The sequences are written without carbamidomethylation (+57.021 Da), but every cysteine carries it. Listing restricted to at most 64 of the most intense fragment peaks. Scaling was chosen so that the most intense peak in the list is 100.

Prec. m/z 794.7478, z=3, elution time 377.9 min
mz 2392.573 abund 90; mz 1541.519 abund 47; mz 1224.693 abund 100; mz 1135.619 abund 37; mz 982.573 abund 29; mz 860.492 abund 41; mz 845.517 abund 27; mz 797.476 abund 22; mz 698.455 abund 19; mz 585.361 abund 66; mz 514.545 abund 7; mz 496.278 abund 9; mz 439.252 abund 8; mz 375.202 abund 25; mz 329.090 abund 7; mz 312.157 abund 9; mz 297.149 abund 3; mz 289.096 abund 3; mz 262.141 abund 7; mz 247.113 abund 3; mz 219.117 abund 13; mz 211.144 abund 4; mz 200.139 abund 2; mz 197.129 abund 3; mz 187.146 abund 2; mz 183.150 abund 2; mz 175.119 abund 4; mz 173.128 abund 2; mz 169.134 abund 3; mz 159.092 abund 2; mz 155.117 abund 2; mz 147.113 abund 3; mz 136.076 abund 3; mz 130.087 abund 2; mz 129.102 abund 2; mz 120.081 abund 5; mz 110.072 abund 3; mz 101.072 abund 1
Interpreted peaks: 101.072 immonium Q | 110.072 immonium H | 120.081 immonium F | 129.102 y1-H2O+ | 130.087 y1-NH3+ | 147.113 y1+ | 169.134 internal-PV-CO | 183.150 internal-LP-CO | 197.129 internal-PV | 211.144 internal-LP | 219.117 a2+ | 247.113 b2+ | 262.141 y2+ | 289.096 internal-QC | 312.157 internal-PVD | 496.278 internal-PVDAL | 585.361 y5+ | 698.455 y6+ | 845.517 y7+ | 860.492 y15++ | 982.573 y8+ | 1224.693 y10+
Shortlist:
1. M[Oxidation]VQCGAPVDALIEHFLPLLDK - probable
Modifications: oxidation on M1 | Elemental formula: C107H172N26O31S2 | Theoretical neutral mass: 2381.2123 Da | Error: +3.9 ppm | Bonds covered: 9 of 20 | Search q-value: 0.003 | Protein's organism: Toxoplasma gondii | Observed mass: 2381.222 Da | Specificity: one end was not made by the enzyme | Order not shown by the fragments: M1-V2, Q3-A6, P7-L11, I12-E13, P17-L19

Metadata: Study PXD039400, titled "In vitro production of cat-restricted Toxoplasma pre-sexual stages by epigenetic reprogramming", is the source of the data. Organisms in this study: Homo sapiens and Toxoplasma gondii RH. Experimental condition: strain: RH AP2XII-1 mAID / AP2XI-2 mAID; material: infected human foreskin fibroblast cells; genotype: AP2XII-1 and AP2XI-2 conditional double knockdown (auxin-inducible degron); treatment: indole-3-acetic acid (AP2 depletion); time: 48 h; medium: DMEM with 10% fetal bovine serum. Digestion: trypsin. Note that the instrument was Q Exactive HF.